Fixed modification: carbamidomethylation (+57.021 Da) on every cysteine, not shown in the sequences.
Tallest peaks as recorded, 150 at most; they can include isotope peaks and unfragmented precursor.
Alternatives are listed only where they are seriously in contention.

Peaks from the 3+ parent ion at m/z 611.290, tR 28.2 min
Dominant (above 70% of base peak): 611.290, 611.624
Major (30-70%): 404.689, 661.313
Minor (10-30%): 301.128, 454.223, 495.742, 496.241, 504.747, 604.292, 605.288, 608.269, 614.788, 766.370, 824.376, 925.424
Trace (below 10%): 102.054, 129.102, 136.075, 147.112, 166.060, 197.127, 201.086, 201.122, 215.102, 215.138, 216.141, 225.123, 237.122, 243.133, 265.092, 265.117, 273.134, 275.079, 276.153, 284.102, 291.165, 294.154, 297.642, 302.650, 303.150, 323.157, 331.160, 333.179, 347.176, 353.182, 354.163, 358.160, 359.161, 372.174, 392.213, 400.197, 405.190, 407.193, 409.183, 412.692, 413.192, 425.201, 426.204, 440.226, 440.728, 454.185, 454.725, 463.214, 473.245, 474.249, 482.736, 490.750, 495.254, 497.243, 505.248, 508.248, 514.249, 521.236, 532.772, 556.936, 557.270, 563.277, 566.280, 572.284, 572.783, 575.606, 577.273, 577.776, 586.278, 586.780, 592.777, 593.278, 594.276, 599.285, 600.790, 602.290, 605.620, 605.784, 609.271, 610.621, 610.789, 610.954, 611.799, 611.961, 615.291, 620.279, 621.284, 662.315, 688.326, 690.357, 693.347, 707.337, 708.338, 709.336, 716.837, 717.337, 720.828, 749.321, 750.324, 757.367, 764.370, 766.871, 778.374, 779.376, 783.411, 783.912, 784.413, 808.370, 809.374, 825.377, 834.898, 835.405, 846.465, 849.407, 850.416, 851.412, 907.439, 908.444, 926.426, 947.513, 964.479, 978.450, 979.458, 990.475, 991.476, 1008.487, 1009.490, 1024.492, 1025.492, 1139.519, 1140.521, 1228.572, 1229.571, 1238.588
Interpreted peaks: 147.112 is y1; 291.165 is y3; 392.213 is y4; 604.292 is y6; 302.650 is y6++; 661.313 is y7; 331.160 is y7++; 824.376 is y8; 412.692 is y8++; 925.424 is y9; 463.214 is y9++; 1024.492 is y10; 1139.519 is y11; 1238.588 is y12; 688.326 is y13++; 716.837 is y14++; 766.370 is y15++; 834.898 is y16++; 556.936 is y16+++; 301.128 is b2; 400.197 is b3; 594.276 is b5; 297.642 is b5++; 693.347 is b6; 347.176 is b6++; 808.370 is b7; 404.689 is b7++; 907.439 is b8; 454.223 is b8++; 1008.487 is b9; 504.747 is b9++; 586.278 is b10++; 1228.572 is b11; 614.788 is b11++; 720.828 is b13++; 129.102 is y1-H2O; 757.367 is y15-H2O++; 990.475 is b9-H2O; 495.742 is b9-H2O++; 577.273 is b10-H2O++; 273.134 is a2; 566.280 is a5; 605.288 is precursor-H2O+++; 611.290 is precursor+++; 201.122 is internal VT; 215.102 is internal VD; 237.122 is internal TY-CO; 265.117 is internal TY; 294.154 is internal HVG; 409.183 is internal GHVD; 136.075 is imm Y; 303.150 is y6++ M+1; 405.190 is b7++ M+1; 413.192 is y8++ M+1; 454.725 is b8++ M+1; 496.241 is b9-H2O++ M+1; 505.248 is b9++ M+1; 557.270 is y16+++ M+1; 577.776 is b10-H2O++ M+1; 586.780 is b10++ M+1; 605.620 is precursor-H2O+++ M+1; 611.624 is precursor+++ M+1; 611.961 is precursor+++ M+2; 615.291 is b11++ M+1; 662.315 is y7 M+1; 717.337 is y14++ M+1; 766.871 is y15++ M+1; 809.374 is b7 M+1; 825.377 is y8 M+1; 835.405 is y16++ M+1; 908.444 is b8 M+1; 926.426 is y9 M+1; 991.476 is b9-H2O M+1; 1009.490 is b9 M+1; 1025.492 is y10 M+1; 1140.521 is y11 M+1; 1229.571 is b11 M+1
Candidate: YHVGHVDVTYGPDTSGK
Reliability: 99%
Formula: C81H118N22O27 | Explained intensity: 77%

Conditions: The peptide ions were fragmented by HCD. The sample consists of synthetic peptides.